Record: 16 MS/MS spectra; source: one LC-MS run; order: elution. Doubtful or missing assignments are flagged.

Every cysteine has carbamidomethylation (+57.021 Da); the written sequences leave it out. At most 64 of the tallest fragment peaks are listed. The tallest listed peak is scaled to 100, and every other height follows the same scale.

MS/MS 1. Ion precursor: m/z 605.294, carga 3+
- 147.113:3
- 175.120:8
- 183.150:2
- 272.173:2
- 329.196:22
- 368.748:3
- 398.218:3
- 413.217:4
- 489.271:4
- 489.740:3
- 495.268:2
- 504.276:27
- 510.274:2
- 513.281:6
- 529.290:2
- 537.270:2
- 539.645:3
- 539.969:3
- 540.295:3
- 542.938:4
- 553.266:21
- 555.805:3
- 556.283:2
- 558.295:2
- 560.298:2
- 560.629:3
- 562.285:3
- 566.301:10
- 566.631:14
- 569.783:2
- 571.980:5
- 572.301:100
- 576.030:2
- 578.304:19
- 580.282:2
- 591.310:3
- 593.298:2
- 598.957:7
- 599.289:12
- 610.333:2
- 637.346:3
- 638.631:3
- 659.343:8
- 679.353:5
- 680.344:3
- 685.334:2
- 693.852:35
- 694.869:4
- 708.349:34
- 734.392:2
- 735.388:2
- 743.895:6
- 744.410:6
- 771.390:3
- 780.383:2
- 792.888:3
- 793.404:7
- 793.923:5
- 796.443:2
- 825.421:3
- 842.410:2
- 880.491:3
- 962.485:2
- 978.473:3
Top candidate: GELHRDPLGARDS(+79.97)PGR as its M+1 isotope
P(correct): 0.65
Alternative assignments: other, 0.35
Peak labels: y1 = 175.120 | y3 = 329.196 | y4-98 = 398.218 | y10-98^2+ = 504.276 | y14^3+ = 542.938 | y10^2+ = 553.266 | parent-98^3+ = 572.301 | parent-18^3+ = 598.957 | parent-17^3+ = 599.289 | int PLGARD = 610.333 | b12^2+ = 659.343 | b13-98^2+ = 693.852 | b6 = 708.349

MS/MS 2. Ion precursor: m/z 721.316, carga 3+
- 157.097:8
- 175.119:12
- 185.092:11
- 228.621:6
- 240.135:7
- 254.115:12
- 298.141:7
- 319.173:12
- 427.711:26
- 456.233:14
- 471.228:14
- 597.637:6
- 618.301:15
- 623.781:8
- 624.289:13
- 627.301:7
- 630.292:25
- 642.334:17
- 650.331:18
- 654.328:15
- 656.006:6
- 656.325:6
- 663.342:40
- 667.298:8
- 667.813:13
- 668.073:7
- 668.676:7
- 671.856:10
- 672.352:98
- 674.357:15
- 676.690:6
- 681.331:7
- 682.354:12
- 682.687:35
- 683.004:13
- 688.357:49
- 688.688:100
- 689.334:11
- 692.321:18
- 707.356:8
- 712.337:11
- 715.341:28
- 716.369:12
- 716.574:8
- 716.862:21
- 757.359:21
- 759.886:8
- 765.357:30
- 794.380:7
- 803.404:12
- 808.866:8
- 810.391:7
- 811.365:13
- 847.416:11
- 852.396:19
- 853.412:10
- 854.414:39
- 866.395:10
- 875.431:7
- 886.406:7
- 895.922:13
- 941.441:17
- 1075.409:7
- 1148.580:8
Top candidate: DSLS(+79.97)THTSPSQSPN(+0.98)SVHGSR
P(correct): 0.85
Alternative assignments: other, 0.15
PTMs: phosphorylation on S4 and deamidation on N14 | Intensity explained: 23% | Source protein: Rabenosyn-5 (Rbsn, Q80Y56) | Taxon: Mus musculus
Peak labels: y1 = 175.119 | y4^2+ = 228.621 | b3-18 = 298.141 | y3 = 319.173 | y8^2+ = 427.711 | y4 = 456.233 | y9^2+ = 471.228 | y12-18^2+ = 618.301 | y12^2+ = 627.301 | y6 = 642.334 | y14-18^2+ = 712.337 | y7 = 757.359 | b8-98 = 811.365 | y8 = 854.414 | y9 = 941.441 | b10-18 = 1075.409

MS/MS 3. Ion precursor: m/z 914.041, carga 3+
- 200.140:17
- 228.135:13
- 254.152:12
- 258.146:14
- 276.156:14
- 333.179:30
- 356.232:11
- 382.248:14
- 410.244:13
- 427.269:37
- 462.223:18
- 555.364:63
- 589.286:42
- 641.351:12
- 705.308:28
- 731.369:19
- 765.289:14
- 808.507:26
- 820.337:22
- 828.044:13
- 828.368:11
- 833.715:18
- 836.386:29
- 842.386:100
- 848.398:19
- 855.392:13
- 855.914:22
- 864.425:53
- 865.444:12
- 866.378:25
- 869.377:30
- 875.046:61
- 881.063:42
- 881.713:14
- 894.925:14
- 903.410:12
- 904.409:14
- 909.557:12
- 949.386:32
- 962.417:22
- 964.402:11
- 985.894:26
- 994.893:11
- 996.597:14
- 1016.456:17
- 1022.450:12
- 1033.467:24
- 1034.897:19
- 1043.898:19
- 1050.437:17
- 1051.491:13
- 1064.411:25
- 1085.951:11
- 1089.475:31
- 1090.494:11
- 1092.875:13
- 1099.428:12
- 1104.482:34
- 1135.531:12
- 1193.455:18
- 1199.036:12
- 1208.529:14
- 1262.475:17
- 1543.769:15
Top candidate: KNLAKPGVTSTS(+79.97)DS(+79.97)EDEDDQEGEK as its M+1 isotope
P(correct): 0.45
Alternative assignments: KNLAKPGVTST(+79.97)SDS(+79.97)EDEDDQEGEK as its M+1 isotope, 0.30; KNLAKPGVTS(+79.97)TSDS(+79.97)EDEDDQEGEK as its M+1 isotope, 0.20
Source protein: PC4 and SFRS1-interacting protein (Psip1, Q99JF8) | Taxon: Mus musculus
Peak labels for the first candidate: int PGV = 254.152 | y2-18 = 258.146 | y2 = 276.156 | y3 = 333.179 | b3 = 356.232 | int KPGV = 382.248 | b4-17 = 410.244 | b4 = 427.269 | y4 = 462.223 | b5 = 555.364 | b13-98^2+ = 641.351 | y6 = 705.308 | b8 = 808.507 | y7 = 820.337 | b9 = 909.557 | y8 = 949.386 | b10 = 996.597 | y19-98^2+ = 1043.898 | y9 = 1064.411 | y19^2+ = 1092.875 | y10 = 1193.455 | y11-98 = 1262.475

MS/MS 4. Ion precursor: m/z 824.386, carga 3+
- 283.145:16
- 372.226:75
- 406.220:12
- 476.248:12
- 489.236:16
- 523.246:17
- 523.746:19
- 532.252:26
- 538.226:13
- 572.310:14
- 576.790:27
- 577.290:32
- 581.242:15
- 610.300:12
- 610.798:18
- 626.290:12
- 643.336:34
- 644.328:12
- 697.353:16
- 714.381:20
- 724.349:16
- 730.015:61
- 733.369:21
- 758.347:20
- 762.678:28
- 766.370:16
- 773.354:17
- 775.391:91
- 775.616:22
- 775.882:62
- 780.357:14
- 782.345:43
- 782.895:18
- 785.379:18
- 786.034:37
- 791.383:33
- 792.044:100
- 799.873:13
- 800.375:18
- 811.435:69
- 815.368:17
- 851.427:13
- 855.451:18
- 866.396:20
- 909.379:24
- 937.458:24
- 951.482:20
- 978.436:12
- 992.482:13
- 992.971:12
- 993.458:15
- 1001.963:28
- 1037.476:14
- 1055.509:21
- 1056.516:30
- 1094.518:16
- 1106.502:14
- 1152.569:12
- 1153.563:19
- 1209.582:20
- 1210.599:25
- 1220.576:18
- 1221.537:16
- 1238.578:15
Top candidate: ANGQENGHVKVN(+0.98)GDAS(+79.97)PAAAEPGAK as its M+1 isotope
P(correct): 0.75
Alternative assignments: ANGQENGHVKVNGDAS(+79.97)PAAAEPGAK as its M+2 isotope, 0.10; other, 0.15
Source protein: Myristoylated alanine-rich C-kinase substrate (Marcks, P26645) | Taxon: Mus musculus
Peak labels for the first candidate: y4 = 372.226 | y9^2+ = 406.220 | y11-98^2+ = 476.248 | y6 = 572.310 | y7 = 643.336 | y8-17 = 697.353 | y8 = 714.381 | y16-98^2+ = 733.369 | y16-18^2+ = 773.354 | y17-98^2+ = 782.895 | parent-98^3+ = 791.383 | y9 = 811.435 | y18-98^2+ = 851.427 | y11-98 = 951.482 | y10 = 978.436 | y13 = 1221.537 | y14-98 = 1238.578

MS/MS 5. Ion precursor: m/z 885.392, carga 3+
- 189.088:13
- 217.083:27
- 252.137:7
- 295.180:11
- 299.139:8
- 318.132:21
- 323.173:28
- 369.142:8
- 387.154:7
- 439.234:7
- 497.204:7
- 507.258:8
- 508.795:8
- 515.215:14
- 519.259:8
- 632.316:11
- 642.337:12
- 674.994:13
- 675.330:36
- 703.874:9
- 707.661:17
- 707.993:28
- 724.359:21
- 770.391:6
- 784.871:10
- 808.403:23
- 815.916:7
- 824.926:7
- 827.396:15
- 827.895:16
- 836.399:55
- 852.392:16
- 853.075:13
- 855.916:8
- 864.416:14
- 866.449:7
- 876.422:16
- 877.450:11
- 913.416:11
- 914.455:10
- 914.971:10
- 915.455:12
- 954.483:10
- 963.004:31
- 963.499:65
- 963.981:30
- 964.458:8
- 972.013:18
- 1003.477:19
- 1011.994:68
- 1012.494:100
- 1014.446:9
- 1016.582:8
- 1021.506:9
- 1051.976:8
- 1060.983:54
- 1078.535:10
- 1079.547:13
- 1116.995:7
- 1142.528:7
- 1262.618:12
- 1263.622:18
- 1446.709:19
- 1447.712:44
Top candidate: SETSQPPTPGS(+79.97)PSHS(+79.97)PLHSGPRPR as its M+1 isotope
P(correct): 0.55
Alternative assignments: SETSQPPTPGS(+79.97)PS(+79.97)HSPLHSGPRPR as its M+1 isotope, 0.30; other, 0.15
Source protein: Tau-tubulin kinase 1 (Ttbk1, Q6PCN3) | Taxon: Mus musculus
Peak labels for the first candidate: a2 = 189.088 | b2 = 217.083 | b3 = 318.132 | int QPP = 323.173 | b4-18 = 387.154 | y9^2+ = 508.795 | b5-18 = 515.215 | y13-98^2+ = 703.874 | y16-98^2+ = 864.416 | y19-98^2+ = 1011.994 | y19-98^2+ M+1 = 1012.494 | y9 = 1016.582 | y19-18^2+ = 1051.976 | y19^2+ = 1060.983 | b22-98^2+ = 1142.528

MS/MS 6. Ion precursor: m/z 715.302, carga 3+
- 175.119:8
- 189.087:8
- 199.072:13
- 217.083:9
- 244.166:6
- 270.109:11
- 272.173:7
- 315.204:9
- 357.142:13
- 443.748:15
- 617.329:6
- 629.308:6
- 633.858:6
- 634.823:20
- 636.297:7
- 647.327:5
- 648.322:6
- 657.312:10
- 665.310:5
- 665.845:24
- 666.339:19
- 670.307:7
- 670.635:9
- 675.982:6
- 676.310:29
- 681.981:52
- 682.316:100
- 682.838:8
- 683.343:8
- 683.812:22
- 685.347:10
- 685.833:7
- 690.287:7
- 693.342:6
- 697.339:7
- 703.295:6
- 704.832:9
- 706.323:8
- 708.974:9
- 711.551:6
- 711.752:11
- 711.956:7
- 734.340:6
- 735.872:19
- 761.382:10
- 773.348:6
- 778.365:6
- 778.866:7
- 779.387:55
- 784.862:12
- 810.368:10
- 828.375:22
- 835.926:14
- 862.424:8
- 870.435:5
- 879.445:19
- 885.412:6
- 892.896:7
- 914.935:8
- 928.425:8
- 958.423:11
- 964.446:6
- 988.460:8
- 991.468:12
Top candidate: KMNDFHIS(+79.97)DDEEKNSPR as its M+2 isotope
P(correct): 0.50
Alternative assignments: KMNDFHISDDEEKNS(+79.97)PR as its M+2 isotope, 0.30; other, 0.20
Peak labels for the first candidate: y1 = 175.119 | y2 = 272.173 | y11-98^2+ = 636.297 | parent-98^3+ = 681.981 | parent-98^3+ M+1 = 682.316 | y12-98^2+ = 704.832 | parent-17^3+ = 708.974 | b6 = 773.348 | y13-98^2+ = 778.365 | y13-98^2+ M+1 = 778.866 | y15-98^2+ = 892.896 | y16-98^2+ = 958.423

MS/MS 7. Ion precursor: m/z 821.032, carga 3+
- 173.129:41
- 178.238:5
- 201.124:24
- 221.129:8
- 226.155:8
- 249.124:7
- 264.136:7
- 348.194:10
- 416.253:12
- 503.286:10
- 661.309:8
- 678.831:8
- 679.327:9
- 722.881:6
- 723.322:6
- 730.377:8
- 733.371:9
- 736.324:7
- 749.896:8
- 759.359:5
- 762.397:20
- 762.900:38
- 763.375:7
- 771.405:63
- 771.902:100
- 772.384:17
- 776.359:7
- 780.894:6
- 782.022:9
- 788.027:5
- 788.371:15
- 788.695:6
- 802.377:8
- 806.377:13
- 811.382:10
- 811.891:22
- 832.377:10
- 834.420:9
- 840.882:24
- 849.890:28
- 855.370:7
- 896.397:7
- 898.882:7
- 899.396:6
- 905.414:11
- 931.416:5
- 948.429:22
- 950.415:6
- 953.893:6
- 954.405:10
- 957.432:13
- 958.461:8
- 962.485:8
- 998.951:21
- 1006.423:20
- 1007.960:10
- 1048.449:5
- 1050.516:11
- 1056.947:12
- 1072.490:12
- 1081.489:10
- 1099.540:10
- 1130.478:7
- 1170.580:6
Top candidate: SLFTSQSS(+79.97)GEGEAHQTTESPTAK as its M+1 isotope
P(correct): 0.90
Alternative assignments: SLFTSQS(+79.97)SGEGEAHQTTESPTAK as its M+1 isotope, 0.05
PTMs: phosphorylation on S8 | Intensity explained: 35% | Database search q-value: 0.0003 | Source protein: Inactive tyrosine-protein kinase PEAK1 (Peak1, Q69Z38) | Taxon: Mus musculus
Peak labels for the first candidate: a2 = 173.129 | b2 = 201.124 | b3 = 348.194 | y4 = 416.253 | y5 = 503.286 | y13^2+ = 678.831 | y13^2+ M+1 = 679.327 | y7 = 733.371 | parent-98^3+ = 788.027 | y16-98^2+ = 806.377 | y8 = 834.420 | y17-98^2+ = 849.890 | y16^2+ = 855.370 | y17^2+ = 898.882 | y18-18^2+ = 953.893 | y18-17^2+ = 954.405 | y19-98^2+ = 957.432 | y9 = 962.485 | y19^2+ = 1006.423 | y20-98^2+ = 1007.960 | y20^2+ = 1056.947 | y21-98^2+ = 1081.489 | y10 = 1099.540 | y21^2+ = 1130.478 | y11 = 1170.580

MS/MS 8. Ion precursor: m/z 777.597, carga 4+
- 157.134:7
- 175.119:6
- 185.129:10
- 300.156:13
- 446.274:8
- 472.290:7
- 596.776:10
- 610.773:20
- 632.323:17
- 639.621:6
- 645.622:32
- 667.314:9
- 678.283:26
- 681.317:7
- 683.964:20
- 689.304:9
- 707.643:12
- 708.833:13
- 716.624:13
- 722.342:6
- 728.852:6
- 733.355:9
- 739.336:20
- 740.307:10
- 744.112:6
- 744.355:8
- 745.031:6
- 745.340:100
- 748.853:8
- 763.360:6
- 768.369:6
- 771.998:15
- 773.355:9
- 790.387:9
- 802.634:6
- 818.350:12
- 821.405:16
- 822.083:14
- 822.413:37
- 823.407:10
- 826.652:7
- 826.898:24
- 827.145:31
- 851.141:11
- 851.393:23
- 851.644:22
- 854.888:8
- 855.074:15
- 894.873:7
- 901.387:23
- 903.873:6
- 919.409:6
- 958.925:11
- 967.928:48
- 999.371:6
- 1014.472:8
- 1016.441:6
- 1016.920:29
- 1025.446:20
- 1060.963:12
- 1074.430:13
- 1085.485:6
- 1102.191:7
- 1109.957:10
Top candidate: KYSDVEVPAS(+79.97)VTGHSFASDGDSGTCSPLR as its M+1 isotope
P(correct): 0.25
Alternative assignments: KYSDVEVPASVTGHSFAS(+79.97)DGDSGTCSPLR as its M+1 isotope, 0.20; KYSDVEVPASVTGHS(+79.97)FASDGDSGTCSPLR as its M+1 isotope, 0.15; KYSDVEVPASVTGHSFASDGDS(+79.97)GTCSPLR as its M+1 isotope, 0.15; other, 0.25
Peak labels for the first candidate: y1 = 175.119 | y4 = 472.290 | y5 = 632.323 | b6 = 722.342 | y6 = 733.355 | y7-17 = 773.355 | y7 = 790.387 | b7 = 821.405 | b7 M+1 = 822.413 | b17-18^2+ = 919.409

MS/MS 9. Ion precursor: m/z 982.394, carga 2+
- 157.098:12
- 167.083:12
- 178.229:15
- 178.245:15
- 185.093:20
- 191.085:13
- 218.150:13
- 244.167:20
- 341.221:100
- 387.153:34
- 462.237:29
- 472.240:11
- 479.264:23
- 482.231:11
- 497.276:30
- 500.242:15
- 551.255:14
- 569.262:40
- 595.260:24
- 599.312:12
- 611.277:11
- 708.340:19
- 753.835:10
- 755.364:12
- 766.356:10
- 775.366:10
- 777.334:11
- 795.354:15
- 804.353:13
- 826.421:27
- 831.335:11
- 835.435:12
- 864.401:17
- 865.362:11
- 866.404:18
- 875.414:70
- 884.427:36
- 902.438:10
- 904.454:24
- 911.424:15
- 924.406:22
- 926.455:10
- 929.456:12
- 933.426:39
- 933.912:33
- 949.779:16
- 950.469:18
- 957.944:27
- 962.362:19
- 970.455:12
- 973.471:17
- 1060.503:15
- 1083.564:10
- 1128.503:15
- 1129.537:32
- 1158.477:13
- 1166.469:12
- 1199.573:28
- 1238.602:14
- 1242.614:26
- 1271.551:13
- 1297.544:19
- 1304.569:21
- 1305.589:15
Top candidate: SPSDLS(+79.97)PES(+79.97)PVLSS(+79.97)PPK
P(correct): 0.85
Alternative assignments: SPSDLS(+79.97)PES(+79.97)PVLS(+79.97)SPPK, 0.10
PTMs: phosphorylation on S6, phosphorylation on S9 and phosphorylation on S14 | Intensity explained: 42%
Peak labels for the first candidate: a2 = 157.098 | b2-18 = 167.083 | b2 = 185.093 | y2 = 244.167 | y3 = 341.221 | b4 = 387.153 | a5 = 472.240 | b5-18 = 482.231 | y5-98 = 497.276 | b5 = 500.242 | b6-98 = 569.262 | y5 = 595.260 | y6 = 708.340 | b8-98 = 795.354 | y8 = 904.454 | parent-98^2+ = 933.426 | b9-98 = 962.362 | y9-98 = 973.471 | b11-98 = 1158.477 | y11-98 = 1199.573 | b12-98 = 1271.551 | y11 = 1297.544

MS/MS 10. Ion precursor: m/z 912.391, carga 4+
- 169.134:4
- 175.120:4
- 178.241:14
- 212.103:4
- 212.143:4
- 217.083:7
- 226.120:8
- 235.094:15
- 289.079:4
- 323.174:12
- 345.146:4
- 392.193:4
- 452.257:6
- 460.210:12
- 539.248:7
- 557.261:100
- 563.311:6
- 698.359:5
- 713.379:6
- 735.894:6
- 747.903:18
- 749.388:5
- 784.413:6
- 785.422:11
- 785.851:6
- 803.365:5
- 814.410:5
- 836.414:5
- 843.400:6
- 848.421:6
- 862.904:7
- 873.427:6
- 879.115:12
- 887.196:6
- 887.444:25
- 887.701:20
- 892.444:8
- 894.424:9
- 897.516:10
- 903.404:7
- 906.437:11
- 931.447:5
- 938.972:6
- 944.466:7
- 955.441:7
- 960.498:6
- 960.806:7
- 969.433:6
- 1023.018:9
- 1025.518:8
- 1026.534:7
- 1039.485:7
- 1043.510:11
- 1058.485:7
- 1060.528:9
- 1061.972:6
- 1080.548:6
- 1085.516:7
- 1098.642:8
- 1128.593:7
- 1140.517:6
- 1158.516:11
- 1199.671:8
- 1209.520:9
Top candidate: QLHIEGAS(+79.97)LELS(+79.97)DDDTESKTSDVNDTQPPQSE as its M+1 isotope
P(correct): 0.20
Alternative assignments: QLHIEGAS(+79.97)LELSDDDTESKTS(+79.97)DVNDTQPPQSE as its M+1 isotope, 0.10; QLHIEGAS(+79.97)LELSDDDTES(+79.97)KTSDVNDTQPPQSE as its M+1 isotope, 0.10; other, 0.60
Peak labels for the first candidate: y2-18 = 217.083 | y2 = 235.094 | int QPP = 323.174 | y3-18 = 345.146 | y4 = 460.210 | y5-18 = 539.248 | y5 = 557.261 | b7 = 749.388 | b14-98^2+ = 785.851 | b10-98 = 1060.528 | b10-18 = 1140.517 | b10 = 1158.516

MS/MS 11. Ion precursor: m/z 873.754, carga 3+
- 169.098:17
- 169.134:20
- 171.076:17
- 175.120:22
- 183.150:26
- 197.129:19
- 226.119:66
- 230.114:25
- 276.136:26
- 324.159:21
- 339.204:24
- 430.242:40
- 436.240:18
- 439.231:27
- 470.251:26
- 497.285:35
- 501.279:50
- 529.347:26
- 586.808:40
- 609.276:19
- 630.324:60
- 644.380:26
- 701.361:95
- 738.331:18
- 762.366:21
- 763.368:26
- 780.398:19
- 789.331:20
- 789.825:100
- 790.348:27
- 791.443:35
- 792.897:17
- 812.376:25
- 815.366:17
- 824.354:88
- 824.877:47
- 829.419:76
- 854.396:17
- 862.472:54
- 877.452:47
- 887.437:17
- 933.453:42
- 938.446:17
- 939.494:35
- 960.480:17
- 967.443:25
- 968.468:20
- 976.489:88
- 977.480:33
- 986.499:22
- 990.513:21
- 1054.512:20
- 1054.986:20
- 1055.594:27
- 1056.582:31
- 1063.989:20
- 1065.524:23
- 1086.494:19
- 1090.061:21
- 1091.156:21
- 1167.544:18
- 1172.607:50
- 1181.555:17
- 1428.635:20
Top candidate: S(+79.97)NSAPLIHGLSDSSPVFQAEAPSAR as its M+1 isotope
P(correct): 0.35
Alternative assignments: SNSAPLIHGLSDSS(+79.97)PVFQAEAPSAR as its M+1 isotope, 0.20; SNSAPLIHGLS(+79.97)DSSPVFQAEAPSAR as its M+1 isotope, 0.20; SNS(+79.97)APLIHGLSDSSPVFQAEAPSAR as its M+1 isotope, 0.05; other, 0.20
Source protein: P2R1A-PPP2R2A-interacting phosphatase regulator 1 (Pabir1, Q9DB52) | Taxon: Mus musculus
Peak labels for the first candidate: y1 = 175.120 | y4 = 430.242 | y5 = 501.279 | y11^2+ = 586.808 | y6 = 630.324 | y7 = 701.361 | y8 = 829.419 | y9 = 976.489 | b21-17^2+ = 1086.494 | y21^2+ = 1090.061 | y11 = 1172.607

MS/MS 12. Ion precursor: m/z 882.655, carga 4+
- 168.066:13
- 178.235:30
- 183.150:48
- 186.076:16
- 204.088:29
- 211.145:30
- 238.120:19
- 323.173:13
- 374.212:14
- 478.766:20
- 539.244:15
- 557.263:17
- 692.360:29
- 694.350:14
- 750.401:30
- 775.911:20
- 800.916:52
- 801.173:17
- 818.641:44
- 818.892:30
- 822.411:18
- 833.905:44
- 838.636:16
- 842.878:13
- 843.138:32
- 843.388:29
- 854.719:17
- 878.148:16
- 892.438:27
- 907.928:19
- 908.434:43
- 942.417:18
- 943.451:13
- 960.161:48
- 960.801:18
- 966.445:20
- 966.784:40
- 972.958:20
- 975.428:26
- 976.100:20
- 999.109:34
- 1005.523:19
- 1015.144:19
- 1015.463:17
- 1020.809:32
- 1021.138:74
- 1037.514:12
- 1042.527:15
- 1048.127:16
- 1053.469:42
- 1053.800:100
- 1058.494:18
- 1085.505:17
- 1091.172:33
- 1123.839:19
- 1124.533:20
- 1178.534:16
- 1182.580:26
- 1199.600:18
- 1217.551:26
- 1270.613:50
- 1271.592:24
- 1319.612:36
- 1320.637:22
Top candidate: AS(+79.97)PLYATYKADSFSEGDDLSQGHLAEPCFLR as its M+2 isotope
P(correct): 0.20
Alternative assignments: ASPLYATY(+79.97)KADSFSEGDDLSQGHLAEPCFLR as its M+2 isotope, 0.15; ASPLY(+79.97)ATYKADSFSEGDDLSQGHLAEPCFLR as its M+2 isotope, 0.10; ASPLYATYKADS(+79.97)FSEGDDLSQGHLAEPCFLR as its M+2 isotope, 0.05; other, 0.50
Peak labels for the first candidate: b3-98 = 238.120 | y5 = 692.360 | y7 = 892.438 | y16^2+ = 907.928 | y16^2+ M+1 = 908.434 | y8 = 1005.523 | y10-17 = 1182.580 | y10 = 1199.600 | y22-17^2+ = 1217.551

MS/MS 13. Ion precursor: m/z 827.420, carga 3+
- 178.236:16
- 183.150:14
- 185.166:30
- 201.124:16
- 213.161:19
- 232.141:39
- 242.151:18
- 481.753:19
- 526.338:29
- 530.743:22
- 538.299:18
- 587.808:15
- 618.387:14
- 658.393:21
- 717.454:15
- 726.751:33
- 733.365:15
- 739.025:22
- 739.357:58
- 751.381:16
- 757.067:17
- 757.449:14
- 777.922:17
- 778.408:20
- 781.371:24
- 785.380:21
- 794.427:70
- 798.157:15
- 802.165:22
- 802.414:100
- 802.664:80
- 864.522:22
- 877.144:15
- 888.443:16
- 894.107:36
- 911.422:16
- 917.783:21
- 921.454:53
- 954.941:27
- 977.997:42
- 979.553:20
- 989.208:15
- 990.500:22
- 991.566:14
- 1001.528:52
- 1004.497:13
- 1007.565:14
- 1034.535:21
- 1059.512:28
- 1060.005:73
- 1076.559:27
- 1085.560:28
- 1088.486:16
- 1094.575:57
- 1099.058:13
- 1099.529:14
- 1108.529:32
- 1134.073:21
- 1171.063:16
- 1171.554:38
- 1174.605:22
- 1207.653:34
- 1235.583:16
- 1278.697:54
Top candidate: LVSS(+79.97)ESKNYIALDDFVELTKK as its M+1 isotope
P(correct): 0.40
Alternative assignments: LVS(+79.97)SESKNYIALDDFVELTKK as its M+1 isotope, 0.30; LVSSES(+79.97)KNYIALDDFVELTKK as its M+1 isotope, 0.25
Source protein: Wolframin (Wfs1, P56695) | Taxon: Mus musculus
Peak labels for the first candidate: a2 = 185.166 | b2 = 213.161 | b11-98^2+ = 587.808 | y5 = 618.387 | y6 = 717.454 | y13^2+ = 777.922 | parent-98^3+ = 794.427 | y7 = 864.522 | y8 = 979.553 | b9-98 = 990.500 | y9-18 = 1076.559 | b9 = 1088.486 | y9 = 1094.575 | b11-98 = 1174.605 | y10 = 1207.653 | y11 = 1278.697

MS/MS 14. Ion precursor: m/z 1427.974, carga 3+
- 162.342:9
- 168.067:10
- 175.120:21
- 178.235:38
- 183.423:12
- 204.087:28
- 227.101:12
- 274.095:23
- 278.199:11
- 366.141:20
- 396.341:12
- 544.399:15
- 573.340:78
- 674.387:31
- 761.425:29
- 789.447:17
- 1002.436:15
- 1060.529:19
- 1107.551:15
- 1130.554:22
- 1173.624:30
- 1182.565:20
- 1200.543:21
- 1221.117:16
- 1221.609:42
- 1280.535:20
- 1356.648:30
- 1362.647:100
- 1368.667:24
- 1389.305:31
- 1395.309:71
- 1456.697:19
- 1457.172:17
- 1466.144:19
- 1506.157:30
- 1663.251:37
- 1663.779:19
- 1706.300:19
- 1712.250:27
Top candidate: VKEFGISPSDIPFSQGGGSRPDLS(+79.97)PSYDYDDFS(+79.97)PSITR as its M+1 isotope
P(correct): 0.60
Alternative assignments: VKEFGISPSDIPFS(+79.97)QGGGSRPDLSPSYDYDDFS(+79.97)PSITR as its M+1 isotope, 0.10; VKEFGISPSDIPFSQGGGS(+79.97)RPDLSPSYDYDDFS(+79.97)PSITR as its M+1 isotope, 0.10; other, 0.20
Source protein: Isoform 1 of Kinesin-like protein KIF2A (Kif2a, P28740-1) | Taxon: Mus musculus
Peak labels for the first candidate: y1 = 175.120 | y5 = 573.340 | b6 = 674.387 | b7 = 761.425 | y8 = 1002.436 | b10 = 1060.529 | b11 = 1173.624 | b24-98^2+ = 1221.117 | b24-98^2+ M+1 = 1221.609 | y10 = 1280.535

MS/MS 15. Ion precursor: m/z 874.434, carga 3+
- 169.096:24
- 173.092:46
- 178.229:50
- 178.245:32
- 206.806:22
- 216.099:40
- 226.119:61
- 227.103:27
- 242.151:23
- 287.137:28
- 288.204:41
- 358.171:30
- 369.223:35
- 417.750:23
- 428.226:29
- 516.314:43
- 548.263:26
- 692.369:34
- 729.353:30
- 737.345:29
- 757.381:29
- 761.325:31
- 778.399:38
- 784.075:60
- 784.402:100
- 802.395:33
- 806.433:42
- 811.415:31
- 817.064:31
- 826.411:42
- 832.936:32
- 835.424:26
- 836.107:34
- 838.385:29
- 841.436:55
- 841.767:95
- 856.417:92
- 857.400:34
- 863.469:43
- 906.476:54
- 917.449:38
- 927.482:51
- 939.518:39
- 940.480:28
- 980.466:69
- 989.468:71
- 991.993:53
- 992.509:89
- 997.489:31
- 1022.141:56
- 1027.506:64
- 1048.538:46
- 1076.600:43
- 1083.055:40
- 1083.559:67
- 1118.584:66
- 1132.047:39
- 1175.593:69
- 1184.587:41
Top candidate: TANAS(+79.97)LEEIIDKAYDKFDVEIR as its M+1 isotope
P(correct): 0.99
PTMs: phosphorylation on S5 | Intensity explained: 35% | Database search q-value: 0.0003 | Source protein: Intermembrane lipid transfer protein VPS13C (Vps13c, Q8BX70) | Taxon: Mus musculus
Peak labels: b2 = 173.092 | b3 = 287.137 | y2 = 288.204 | b4 = 358.171 | y4 = 516.314 | y11^2+ = 692.369 | y6 = 778.399 | y13^2+ = 806.433 | parent-98^3+ = 841.436 | parent-98^3+ M+1 = 841.767 | y15^2+ = 927.482 | y16^2+ = 991.993 | y17^2+ = 1048.538 | y18-98^2+ = 1083.055 | y18-98^2+ M+1 = 1083.559 | y19-98^2+ = 1118.584 | y18^2+ = 1132.047 | y20-98^2+ = 1175.593 | y9 = 1184.587

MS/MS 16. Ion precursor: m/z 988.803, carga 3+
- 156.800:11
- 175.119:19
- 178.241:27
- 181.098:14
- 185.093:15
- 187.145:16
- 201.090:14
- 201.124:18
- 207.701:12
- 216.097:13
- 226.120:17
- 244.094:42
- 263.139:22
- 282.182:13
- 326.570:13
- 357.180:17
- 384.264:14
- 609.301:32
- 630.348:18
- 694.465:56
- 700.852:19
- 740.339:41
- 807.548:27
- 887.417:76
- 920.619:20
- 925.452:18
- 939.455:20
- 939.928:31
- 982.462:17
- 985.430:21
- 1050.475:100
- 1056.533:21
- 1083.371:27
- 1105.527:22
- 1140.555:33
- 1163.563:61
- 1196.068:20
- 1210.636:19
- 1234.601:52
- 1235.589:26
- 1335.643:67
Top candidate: SSSISS(+79.97)IDKDSKEAITALYFMESFAR as its M+1 isotope
P(correct): 0.15
Alternative assignments: S(+79.97)SSISSIDKDSKEAITALYFMESFAR as its M+1 isotope, 0.15; SSS(+79.97)ISSIDKDSKEAITALYFMESFAR as its M+1 isotope, 0.15; SSSISSIDKDS(+79.97)KEAITALYFMESFAR as its M+1 isotope, 0.15; other, 0.40
Peak labels for the first candidate: y1 = 175.119 | int EA = 201.090 | int SI = 201.124 | b3-18 = 244.094 | b4-18 = 357.180 | y5 = 609.301 | y6 = 740.339 | y7 = 887.417 | parent-18^3+ = 982.462 | b9 = 985.430 | y8 = 1050.475 | y9 = 1163.563 | y10 = 1234.601 | y11 = 1335.643

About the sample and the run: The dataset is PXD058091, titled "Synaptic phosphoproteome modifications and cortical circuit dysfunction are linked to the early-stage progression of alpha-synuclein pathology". Organism: Mus musculus. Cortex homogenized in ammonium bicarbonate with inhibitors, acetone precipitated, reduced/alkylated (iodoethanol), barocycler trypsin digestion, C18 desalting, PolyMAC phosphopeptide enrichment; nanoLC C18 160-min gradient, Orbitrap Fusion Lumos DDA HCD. Sample details: strain: C57; material: sensorimotor cortex homogenate; treatment: alpha-synuclein preformed fibrils; time: 3 months post-injection; extract: phosphopeptide enrichment (PolyMAC). Proteolysis was carried out with trypsin. The instrument in this experiment was Orbitrap Fusion Lumos; ions were fragmented by HCD.